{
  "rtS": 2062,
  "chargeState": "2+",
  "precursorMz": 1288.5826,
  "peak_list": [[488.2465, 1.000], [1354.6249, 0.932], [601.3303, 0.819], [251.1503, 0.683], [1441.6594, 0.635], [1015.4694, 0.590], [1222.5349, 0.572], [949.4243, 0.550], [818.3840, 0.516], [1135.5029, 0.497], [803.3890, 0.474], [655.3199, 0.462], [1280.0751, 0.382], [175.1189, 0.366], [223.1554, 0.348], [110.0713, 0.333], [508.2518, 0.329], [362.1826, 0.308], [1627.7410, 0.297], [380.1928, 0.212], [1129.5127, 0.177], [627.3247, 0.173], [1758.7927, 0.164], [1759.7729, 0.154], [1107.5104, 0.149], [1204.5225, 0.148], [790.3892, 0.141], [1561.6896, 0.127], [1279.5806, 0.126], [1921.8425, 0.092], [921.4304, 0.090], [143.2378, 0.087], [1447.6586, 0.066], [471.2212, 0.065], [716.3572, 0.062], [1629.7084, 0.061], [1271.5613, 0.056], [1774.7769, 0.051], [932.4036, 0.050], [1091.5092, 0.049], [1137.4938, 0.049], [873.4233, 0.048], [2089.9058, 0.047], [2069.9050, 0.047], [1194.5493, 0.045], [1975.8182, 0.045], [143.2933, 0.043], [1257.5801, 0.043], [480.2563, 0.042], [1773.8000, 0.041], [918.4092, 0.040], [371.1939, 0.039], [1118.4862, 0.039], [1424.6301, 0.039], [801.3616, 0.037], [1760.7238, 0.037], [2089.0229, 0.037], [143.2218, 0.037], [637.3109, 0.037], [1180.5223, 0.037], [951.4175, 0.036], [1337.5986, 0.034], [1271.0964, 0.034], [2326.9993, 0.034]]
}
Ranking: {"HLEQFYMWSPQNPDSDIPTDR": "99%"}
Chemical formula: C114H162N30O37S | Monoisotopic mass: 2575.1438 Da | Error: +2.7 ppm | Backbone bonds with an ion: 17 of 20 | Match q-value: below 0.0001 | Protein: TonB-dependent receptor plug (Celly_2491, F0RI27) | Position in protein: 912-932 | Order not shown by the fragments: H1-L2, P18-D20
Annotated peaks: 110.0713 immonium H, 175.1189 y1, 223.1554 a2, 251.1503 b2, 362.1826 b3-18, 371.1939 int. LEQ, 380.1928 b3, 471.2212 y4-17, 480.2563 a4, 488.2465 y4, 508.2518 b4, 601.3303 y5, 627.3247 a5, 637.3109 b5-18, 655.3199 b5, 716.3572 y6, 790.3892 a6, 801.3616 b6-17, 803.3890 y7, 818.3840 b6, 918.4092 y8, 921.4304 a7, 932.4036 b7-17, 949.4243 b7, 1015.4694 y9, 1107.5104 a8, 1118.4862 b8-17, 1129.5127 y10, 1135.5029 b8, 1204.5225 b9-18, 1222.5349 b9, 1257.5801 y11, 1279.5806 parent-18^2+, 1280.0751 parent-17^2+, 1337.5986 y12-17, 1354.6249 y12, 1424.6301 y13-17, 1441.6594 y13, 1447.6586 b11, 1561.6896 b12, 1627.7410 y14, 1921.8425 y16, 1975.8182 b16

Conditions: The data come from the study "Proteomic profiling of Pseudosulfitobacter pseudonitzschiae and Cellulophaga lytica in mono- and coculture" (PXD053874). The study's record names Cellulophaga lytica and Pseudosulfitobacter pseudonitzschiae. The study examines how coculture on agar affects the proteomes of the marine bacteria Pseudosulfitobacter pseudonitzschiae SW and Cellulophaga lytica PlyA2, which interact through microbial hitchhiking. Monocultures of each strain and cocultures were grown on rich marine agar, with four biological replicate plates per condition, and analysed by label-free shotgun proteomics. Sample details: material: cells from agar colonies; medium: RMAR agar (1.2% agar). Protease: trypsin. For these measurements the instrument was Orbitrap Exploris 480 and fragmentation was done by HCD.